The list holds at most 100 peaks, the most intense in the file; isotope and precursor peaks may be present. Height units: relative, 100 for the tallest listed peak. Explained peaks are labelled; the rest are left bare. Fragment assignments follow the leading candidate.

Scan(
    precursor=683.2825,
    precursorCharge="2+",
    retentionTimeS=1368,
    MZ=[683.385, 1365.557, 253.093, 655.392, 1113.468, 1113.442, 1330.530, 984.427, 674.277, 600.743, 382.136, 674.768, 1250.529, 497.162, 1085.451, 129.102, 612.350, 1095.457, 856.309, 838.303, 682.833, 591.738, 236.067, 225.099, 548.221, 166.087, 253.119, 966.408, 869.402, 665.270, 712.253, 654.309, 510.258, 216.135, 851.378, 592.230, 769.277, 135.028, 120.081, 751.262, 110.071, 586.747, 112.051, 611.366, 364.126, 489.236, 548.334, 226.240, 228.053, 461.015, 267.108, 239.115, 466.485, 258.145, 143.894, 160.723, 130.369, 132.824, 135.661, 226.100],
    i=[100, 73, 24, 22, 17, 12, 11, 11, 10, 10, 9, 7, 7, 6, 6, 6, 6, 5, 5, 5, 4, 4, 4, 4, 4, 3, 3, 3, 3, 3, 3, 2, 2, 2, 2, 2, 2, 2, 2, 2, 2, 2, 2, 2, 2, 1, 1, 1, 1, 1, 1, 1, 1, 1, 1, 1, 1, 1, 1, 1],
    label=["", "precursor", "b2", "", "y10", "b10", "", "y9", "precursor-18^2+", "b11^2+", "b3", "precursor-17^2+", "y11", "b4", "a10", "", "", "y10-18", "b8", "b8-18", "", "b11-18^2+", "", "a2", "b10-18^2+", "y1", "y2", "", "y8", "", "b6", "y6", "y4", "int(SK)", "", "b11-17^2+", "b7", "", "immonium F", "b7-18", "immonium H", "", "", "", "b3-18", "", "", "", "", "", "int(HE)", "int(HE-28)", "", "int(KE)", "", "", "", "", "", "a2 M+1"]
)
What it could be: {"DHEDTNGSKESF": "99%"}
Modified residues: none; Elemental formula: C55H80N16O25; Calculated mass: 1364.5481 Da; Precursor error: +1.8 ppm; Share of listed intensity explained: 58%; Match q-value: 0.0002; From protein: Nuclear transcription factor Y subunit beta (NFYB, P25208); Precursor neutral mass: 1364.550 Da; Residues the ladder does not order: T5-N6, K9-E10

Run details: Sample origin: Homo sapiens. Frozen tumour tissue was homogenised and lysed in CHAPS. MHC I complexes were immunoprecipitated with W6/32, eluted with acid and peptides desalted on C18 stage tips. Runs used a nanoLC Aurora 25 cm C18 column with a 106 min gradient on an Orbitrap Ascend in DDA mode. Sample details: material: primary tumor tissue (colon); clinical group: colorectal adenocarcinoma; extract: HLA class I peptides (W6/32 immunoprecipitation). The analysis was done without digesting the sample with a protease. Instrument = Orbitrap Ascend.